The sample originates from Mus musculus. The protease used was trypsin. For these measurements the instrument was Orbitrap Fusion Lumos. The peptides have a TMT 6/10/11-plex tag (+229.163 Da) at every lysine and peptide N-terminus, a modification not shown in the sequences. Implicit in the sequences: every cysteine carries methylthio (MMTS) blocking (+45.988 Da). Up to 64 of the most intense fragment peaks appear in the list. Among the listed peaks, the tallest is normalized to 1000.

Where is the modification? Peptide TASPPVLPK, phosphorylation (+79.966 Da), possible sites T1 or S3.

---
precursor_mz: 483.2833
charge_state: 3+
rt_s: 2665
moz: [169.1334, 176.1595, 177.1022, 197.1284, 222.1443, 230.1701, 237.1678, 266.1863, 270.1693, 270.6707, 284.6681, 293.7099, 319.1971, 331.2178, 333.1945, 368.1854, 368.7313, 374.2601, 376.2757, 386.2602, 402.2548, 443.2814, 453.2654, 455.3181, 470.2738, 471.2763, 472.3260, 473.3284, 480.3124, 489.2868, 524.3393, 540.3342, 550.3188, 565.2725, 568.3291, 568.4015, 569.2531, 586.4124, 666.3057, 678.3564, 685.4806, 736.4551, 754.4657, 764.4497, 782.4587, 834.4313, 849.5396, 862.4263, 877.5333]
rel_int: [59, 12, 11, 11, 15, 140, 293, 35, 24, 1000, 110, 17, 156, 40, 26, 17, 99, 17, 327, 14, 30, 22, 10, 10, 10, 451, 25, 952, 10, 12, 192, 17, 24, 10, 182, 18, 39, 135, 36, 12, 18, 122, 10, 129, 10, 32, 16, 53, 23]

b1 at 331.2178 and b2 at 402.2548 can be explained by S3 but not by T1. The modification resides on S3; written in full, TAS(ph)PPVLPK.

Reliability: very strong
Assigned peaks:
376.28 → y1
473.33 → y2
237.17 → y2(2+)
586.41 → y3
293.71 → y3(2+)
685.48 → y4
331.22 → b1
402.25 → b2
569.25 → b3
666.31 → b4
862.43 → b6
455.32 → y2-H2O
568.40 → y3-H2O
471.28 → b3-H3PO4
568.33 → b4-H3PO4
764.45 → b6-H3PO4
877.53 → b7-H3PO4
374.26 → a2
834.43 → a6
169.13 → int. PV-CO
197.13 → int. PV
230.17 → intact tag